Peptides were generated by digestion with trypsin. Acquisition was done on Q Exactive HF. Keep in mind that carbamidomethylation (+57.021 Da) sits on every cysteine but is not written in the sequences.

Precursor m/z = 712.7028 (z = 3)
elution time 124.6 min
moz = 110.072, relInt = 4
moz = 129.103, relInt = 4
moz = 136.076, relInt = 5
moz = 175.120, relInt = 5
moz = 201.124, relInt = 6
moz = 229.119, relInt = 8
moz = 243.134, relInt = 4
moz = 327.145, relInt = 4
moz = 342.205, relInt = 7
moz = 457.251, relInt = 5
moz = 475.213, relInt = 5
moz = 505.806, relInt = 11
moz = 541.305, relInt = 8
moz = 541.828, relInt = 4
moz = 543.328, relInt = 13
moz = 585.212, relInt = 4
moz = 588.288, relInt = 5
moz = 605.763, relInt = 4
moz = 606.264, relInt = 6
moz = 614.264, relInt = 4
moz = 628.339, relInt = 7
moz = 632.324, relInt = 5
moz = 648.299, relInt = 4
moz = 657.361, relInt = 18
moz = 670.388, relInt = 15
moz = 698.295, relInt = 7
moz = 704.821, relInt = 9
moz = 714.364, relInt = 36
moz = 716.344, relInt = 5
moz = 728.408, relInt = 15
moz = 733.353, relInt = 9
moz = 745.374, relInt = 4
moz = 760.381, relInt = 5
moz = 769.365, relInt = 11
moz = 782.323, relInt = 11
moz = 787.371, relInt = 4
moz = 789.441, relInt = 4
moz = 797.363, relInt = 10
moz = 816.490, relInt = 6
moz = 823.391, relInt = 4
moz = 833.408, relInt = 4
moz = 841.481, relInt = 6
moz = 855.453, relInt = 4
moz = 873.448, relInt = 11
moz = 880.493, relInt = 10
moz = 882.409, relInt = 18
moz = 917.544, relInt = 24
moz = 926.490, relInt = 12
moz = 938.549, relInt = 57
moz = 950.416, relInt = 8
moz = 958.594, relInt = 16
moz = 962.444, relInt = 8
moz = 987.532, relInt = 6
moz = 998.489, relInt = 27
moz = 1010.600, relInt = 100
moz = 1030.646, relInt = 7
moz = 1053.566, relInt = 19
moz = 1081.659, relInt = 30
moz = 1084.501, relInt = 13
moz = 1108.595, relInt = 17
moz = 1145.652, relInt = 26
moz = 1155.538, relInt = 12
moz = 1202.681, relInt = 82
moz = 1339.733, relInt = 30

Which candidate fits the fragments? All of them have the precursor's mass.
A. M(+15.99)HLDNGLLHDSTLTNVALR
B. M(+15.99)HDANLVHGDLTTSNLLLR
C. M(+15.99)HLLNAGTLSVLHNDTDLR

M(+15.99)HDANLVHGDLTTSNLLLR, listed as B.

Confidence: very high
Peak labels:
  175.120 y1
  816.490 y7
  917.544 y8
  1145.652 y10
  1202.681 y11
  1339.733 y12
  926.490 y17 2+
  585.212 b5
  698.295 b6
  797.363 b7
  769.365 a7
  110.072 imm(H)